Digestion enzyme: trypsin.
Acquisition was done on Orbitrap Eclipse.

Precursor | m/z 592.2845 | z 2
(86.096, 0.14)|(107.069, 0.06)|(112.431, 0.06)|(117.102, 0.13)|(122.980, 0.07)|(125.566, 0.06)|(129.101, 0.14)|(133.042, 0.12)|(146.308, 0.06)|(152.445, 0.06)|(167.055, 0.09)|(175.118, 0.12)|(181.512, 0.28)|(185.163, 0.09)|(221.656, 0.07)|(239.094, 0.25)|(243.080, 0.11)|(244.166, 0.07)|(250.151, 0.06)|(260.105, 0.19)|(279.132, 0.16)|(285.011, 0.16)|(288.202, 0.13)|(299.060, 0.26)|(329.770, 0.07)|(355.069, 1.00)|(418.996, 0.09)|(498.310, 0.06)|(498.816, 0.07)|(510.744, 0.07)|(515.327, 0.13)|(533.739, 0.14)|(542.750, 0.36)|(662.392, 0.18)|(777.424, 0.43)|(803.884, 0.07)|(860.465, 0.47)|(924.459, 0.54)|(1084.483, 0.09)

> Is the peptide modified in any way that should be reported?
Yes. To be listed: carbamidomethylation on C2 and oxidation on M3.

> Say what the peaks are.
175.118 y1 +R; 288.202 y2 +I; 515.327 y4 +NI; 662.392 y5 +F; 777.424 y6 +D; 924.459 y7 +M[+15.9949]; 1084.483 y8 +C[+57.0215]; 542.750 y8 2+; 260.105 b2 +VC[+57.0215]; 860.465 y7-CH4SO; 533.739 y8-H2O 2+; 86.096 imm. L/I; 133.042 imm. C(cam)

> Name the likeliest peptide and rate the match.
VC[+57.0215]M[+15.9949]DFNIIR
Certainty: very strong
Other candidates: none in contention

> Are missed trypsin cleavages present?
None were missed.

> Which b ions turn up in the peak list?
b2.